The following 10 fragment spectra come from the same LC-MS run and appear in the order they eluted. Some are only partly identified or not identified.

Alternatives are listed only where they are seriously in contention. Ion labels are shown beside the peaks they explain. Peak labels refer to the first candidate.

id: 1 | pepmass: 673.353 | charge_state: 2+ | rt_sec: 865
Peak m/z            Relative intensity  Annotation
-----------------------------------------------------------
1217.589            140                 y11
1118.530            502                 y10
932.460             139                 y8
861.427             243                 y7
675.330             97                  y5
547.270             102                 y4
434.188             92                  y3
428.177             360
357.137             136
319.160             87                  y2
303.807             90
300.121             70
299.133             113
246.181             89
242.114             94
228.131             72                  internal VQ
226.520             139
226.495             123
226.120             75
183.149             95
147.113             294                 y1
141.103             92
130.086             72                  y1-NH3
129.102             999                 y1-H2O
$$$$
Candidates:
#1 KVDAASVQLDD(+57.02)K (moderate, 75%)

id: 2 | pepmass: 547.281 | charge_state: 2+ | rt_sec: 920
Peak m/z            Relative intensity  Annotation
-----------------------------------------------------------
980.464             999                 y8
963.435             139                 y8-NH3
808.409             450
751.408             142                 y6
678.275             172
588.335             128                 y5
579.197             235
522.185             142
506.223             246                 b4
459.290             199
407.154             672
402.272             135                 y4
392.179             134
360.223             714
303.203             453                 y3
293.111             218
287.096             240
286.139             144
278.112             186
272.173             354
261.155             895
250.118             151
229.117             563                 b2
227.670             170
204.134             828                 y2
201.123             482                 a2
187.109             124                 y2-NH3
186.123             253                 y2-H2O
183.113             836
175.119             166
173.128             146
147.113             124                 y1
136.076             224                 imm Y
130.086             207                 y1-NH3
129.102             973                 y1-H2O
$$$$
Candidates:
#1 IDNYE(+57.02)VVGK (moderate, 70%)

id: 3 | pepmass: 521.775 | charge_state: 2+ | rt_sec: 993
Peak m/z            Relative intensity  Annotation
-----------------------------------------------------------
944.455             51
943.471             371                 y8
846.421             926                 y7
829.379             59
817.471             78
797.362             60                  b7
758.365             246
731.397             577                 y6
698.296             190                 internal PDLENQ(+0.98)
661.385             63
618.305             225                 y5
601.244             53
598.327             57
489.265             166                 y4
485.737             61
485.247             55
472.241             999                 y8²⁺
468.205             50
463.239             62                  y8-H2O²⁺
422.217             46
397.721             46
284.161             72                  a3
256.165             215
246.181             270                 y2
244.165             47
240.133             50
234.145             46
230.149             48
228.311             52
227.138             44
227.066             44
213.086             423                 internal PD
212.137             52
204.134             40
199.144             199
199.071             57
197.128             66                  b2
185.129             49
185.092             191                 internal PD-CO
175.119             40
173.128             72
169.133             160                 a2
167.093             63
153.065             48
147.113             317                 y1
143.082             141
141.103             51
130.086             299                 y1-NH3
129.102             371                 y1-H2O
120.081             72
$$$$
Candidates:
#1 VPDLENQ(+0.98)VK (low, 55%)
#2 VPDLEN(+0.98)QVK (low, 40%)
The doubt is over which residue is modified.

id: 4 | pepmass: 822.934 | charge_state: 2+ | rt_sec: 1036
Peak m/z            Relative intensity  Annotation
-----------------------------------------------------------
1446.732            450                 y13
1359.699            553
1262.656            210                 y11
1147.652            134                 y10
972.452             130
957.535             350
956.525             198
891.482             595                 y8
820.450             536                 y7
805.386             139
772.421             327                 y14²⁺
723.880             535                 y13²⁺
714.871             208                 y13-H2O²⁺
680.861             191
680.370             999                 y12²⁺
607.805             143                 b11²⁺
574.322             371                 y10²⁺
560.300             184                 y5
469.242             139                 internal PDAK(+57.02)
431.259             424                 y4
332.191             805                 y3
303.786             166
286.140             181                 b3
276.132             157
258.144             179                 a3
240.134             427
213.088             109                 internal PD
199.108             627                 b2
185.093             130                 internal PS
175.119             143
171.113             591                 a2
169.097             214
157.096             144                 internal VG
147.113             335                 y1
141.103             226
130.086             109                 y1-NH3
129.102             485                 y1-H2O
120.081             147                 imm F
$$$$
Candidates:
#1 TPSPDAK(+57.02)AFIEVGQK (moderate, 65%)
#2 TPSPD(+57.02)AKAFIEVGQK (very low, 10%)
The doubt is over which residue is modified.

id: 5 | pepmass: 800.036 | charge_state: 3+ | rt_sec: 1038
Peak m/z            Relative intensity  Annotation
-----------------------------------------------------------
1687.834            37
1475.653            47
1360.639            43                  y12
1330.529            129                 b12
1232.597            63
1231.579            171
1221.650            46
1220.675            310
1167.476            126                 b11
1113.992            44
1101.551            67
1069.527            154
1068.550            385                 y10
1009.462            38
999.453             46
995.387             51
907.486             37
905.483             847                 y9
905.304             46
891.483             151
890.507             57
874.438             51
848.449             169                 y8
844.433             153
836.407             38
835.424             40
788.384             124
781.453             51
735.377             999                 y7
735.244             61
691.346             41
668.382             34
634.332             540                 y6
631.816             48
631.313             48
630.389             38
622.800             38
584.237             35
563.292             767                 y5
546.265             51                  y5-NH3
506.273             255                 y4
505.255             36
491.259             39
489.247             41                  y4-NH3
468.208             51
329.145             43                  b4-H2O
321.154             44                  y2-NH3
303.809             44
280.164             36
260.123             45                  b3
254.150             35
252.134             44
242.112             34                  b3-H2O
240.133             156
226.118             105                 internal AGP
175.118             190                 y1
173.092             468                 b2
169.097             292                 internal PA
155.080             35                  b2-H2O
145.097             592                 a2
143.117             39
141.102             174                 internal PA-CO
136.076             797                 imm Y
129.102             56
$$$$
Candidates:
#1 TASSGDYNKNQ(+0.98)YYGITAGPAYR (low, 60%)
#2 TASSGDYNKN(+0.98)QYYGITAGPAYR (very low, 20%)
#3 TASSGDYN(+0.98)KNQYYGITAGPAYR (very low, 15%)
The doubt is over which residue is modified.

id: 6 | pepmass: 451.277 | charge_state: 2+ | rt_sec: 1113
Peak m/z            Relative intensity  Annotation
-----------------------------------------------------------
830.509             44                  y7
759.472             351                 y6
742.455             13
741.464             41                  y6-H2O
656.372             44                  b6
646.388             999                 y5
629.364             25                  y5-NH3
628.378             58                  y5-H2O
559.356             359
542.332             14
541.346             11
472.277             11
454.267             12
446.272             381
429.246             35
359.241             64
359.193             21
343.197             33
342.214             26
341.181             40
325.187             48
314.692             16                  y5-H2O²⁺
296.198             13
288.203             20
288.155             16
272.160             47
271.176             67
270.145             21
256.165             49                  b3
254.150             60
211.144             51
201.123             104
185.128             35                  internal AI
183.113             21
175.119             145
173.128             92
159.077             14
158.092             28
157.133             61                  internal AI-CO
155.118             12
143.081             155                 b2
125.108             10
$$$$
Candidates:
#1 AAINTK(+57.02)VK (moderate, 70%)

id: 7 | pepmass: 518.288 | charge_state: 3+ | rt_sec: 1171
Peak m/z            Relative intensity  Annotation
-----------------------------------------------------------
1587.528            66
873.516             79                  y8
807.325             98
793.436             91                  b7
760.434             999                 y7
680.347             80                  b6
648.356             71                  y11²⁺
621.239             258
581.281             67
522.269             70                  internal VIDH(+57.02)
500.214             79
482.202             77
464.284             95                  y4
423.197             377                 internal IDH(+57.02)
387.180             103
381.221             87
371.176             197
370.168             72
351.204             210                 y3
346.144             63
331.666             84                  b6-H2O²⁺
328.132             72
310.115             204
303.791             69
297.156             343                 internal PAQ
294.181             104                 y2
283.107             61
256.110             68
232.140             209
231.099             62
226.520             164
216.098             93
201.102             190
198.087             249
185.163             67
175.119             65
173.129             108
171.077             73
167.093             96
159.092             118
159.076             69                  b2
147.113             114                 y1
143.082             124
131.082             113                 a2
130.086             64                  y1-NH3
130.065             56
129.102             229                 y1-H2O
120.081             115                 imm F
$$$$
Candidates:
#1 GTVIDH(+57.02)IPAQIGFK (very low, 20%)
#2 GTVID(+57.02)HIPAQIGFK (very low, 15%)
The doubt is over which residue is modified.

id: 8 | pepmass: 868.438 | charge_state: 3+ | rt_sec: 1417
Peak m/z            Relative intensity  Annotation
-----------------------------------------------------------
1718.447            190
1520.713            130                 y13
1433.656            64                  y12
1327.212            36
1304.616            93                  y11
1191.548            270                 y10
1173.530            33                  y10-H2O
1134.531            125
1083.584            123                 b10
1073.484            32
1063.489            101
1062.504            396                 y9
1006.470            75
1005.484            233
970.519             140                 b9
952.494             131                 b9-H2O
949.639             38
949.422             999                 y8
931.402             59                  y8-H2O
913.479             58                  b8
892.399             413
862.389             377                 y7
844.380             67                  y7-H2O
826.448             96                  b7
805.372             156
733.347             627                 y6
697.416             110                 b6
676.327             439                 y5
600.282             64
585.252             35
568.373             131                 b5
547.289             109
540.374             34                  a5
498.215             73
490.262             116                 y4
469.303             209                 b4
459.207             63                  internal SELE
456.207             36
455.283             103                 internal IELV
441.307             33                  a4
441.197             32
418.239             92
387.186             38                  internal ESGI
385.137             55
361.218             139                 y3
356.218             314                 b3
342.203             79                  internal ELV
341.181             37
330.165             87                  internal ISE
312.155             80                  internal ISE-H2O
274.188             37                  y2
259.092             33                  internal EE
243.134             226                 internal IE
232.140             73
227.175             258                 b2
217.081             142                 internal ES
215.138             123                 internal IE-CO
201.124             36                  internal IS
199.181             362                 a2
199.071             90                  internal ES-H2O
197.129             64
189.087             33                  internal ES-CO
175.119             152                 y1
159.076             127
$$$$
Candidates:
#1 LIELVEESGISELEISEGE(+57.02)ESVR (low, 50%)
#2 LIELVEESGISELEISEGEE(+57.02)SVR (very low, 15%)
#3 LIELVEESGISELEISE(+57.02)GEESVR (very low, 10%)
The doubt is over which residue is modified.

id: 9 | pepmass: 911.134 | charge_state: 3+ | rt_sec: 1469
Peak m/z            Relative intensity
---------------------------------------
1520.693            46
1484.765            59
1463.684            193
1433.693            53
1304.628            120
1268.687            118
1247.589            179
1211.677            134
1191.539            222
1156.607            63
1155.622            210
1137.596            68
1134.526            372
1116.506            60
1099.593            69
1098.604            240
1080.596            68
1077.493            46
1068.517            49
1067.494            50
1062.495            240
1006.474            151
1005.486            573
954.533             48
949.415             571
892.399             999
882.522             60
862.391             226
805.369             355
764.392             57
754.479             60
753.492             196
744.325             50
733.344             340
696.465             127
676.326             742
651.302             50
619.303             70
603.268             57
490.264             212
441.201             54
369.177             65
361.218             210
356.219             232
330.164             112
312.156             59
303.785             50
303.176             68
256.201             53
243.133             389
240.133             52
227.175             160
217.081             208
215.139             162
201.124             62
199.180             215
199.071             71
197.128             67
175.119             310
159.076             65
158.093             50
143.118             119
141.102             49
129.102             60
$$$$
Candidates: unassigned

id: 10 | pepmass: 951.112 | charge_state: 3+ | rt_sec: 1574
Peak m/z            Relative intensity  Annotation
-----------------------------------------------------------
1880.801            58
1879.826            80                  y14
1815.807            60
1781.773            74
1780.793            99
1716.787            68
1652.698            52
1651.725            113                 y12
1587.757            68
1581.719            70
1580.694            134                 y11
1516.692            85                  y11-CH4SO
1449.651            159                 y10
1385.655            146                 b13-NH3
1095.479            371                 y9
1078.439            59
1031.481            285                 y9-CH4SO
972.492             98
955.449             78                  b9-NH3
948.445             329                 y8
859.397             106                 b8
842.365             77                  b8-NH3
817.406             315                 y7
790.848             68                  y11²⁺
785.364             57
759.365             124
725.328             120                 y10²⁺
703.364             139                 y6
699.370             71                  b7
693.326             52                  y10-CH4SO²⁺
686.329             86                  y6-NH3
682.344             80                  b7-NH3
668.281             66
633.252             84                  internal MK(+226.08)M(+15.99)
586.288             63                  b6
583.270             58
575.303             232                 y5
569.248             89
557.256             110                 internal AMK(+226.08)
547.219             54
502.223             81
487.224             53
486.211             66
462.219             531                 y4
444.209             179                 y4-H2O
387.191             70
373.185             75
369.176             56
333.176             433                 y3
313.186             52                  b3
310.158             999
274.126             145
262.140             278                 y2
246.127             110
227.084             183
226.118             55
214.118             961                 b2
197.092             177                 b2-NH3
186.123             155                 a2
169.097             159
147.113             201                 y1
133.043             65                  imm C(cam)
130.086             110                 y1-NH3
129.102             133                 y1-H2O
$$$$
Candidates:
#1 VNVGDTLC(+57.02)IVEAMK(+226.08)M(+15.99)MNQIEADK (high, 90%)

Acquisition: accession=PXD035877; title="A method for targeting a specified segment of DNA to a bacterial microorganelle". Sample origin: Escherichia coli. The study repurposes the Citrobacter freundii propanediol utilisation (Pdu) microcompartment, expressed in Escherichia coli, to package a specified DNA segment via an engineered LacI repressor targeted into the shell lumen. Twin-Strep-tagged microcompartments were affinity-purified, separated by SDS-PAGE, and selected gel bands were analysed by mass spectrometry to identify shell proteins and the PduD(1-18)-LacI-EGFP fusion. The sample: strain: JW0336 (Keio collection, lacI deletion); material: affinity-purified Pdu microcompartments; treatment: L-arabinose induction; dose: 0.4% L-arabinose; time: 1 h induction; medium: M9 minimal medium with 0.2% glucose; extract: SDS-PAGE gel band tryptic digest; method: nanoLC C18, solariX XR FT-ICR, HCD MS/MS. Protease for the digest: trypsin. Frag. method: HCD.